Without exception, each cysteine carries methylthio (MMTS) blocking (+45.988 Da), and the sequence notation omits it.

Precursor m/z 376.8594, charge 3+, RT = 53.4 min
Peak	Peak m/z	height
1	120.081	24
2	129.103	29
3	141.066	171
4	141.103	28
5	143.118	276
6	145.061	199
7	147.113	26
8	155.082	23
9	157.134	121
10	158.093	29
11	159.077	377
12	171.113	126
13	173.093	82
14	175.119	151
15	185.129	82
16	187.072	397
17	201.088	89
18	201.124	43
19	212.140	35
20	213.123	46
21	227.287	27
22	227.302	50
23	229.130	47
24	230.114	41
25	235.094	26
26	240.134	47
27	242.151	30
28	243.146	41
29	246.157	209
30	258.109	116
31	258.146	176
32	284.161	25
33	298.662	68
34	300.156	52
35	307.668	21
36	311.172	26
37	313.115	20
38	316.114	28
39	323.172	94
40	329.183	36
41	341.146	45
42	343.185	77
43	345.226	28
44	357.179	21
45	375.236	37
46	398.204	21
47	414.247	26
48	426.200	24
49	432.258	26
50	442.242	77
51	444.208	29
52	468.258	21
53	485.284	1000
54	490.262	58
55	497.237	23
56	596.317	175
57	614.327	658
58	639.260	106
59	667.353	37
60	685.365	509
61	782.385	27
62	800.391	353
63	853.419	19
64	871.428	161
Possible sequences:
  SGLADAEAS(-h2o)VAR (fair)
Assigned peaks: AS(-h2o) internal (141.066), GL-CO internal (143.118), b2 (145.061), LA-CO internal (157.134), y1-NH3 (158.093), AD-CO internal (159.077), GL internal (171.113), AE-CO internal (173.093), y1 (175.119), LA internal (185.129), AD internal (187.072), AE internal (201.088), y2-NH3 (229.130), b3-H2O (240.134), GLA internal (242.151), y5++ (243.146), y2 (246.157), ADA internal (258.109), b3 (258.146), y6-H2O++ (298.662), LAD internal (300.156), y6++ (307.668), b4-H2O (311.172), DAE internal (316.114), b4 (329.183), AEAS(-h2o) internal (341.146), y7++ (343.185), y3 (345.226), GLAD internal (357.179), y4 (414.247), b5-H2O (426.200), b5 (444.208), y5-NH3 (468.258), y5 (485.284), b6-H2O (497.237), y6-H2O (596.317), y6 (614.327), y7-H2O (667.353), y7 (685.365), y8-H2O (782.385), y8 (800.391), y9-H2O (853.419), y9 (871.428)

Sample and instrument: The sample under study is from Arabidopsis thaliana. Sample conditions: strain: Col-0; material: seedlings, 7-day-old; extract: streptavidin pull-down of biotinylated proteins, on-bead trypsin digest. Digest: trypsin. Data were collected with HCD fragmentation on Orbitrap Exploris 480.